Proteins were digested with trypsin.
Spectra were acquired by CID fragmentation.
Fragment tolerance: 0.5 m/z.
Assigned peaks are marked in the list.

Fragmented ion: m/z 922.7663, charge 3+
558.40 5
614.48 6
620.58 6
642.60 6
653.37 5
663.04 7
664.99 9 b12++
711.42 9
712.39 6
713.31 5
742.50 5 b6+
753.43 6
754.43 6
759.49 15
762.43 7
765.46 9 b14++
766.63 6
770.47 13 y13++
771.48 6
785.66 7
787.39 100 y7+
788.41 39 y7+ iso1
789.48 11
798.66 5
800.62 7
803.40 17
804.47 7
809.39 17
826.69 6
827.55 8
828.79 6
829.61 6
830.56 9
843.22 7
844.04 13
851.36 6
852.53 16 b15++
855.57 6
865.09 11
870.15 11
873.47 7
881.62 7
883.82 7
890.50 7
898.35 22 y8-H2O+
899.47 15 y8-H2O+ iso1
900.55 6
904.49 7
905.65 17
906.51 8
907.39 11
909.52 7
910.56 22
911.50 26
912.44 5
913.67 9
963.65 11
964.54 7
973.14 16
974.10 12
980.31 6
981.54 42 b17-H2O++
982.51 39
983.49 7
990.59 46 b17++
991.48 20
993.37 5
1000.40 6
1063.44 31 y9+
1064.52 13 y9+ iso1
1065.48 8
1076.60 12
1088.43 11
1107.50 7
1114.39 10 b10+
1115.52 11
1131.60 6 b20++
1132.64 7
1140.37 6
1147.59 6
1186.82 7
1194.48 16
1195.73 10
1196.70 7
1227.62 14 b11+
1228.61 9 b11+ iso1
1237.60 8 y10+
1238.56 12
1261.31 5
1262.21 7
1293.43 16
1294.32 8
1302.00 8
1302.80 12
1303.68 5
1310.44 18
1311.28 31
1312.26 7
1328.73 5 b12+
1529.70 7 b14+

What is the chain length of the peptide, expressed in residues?
Number of residues: 24.

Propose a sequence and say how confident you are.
{"AYHEQLSVGEITNSC[+71.0371]FEPANQMVK": 0.90}

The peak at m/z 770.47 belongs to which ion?
Assignment for m/z 770.47: y13++, i.e. the last 13 residues (TNSCFEPANQMVK), charge 2+.

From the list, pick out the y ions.
y7, y9, y10 and y13.

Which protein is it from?
Tubulin alpha chain (A0A8W8IMA0), residues 293 to 316; it is shared, with other genes numbering 8.

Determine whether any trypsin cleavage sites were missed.
No missed cleavages.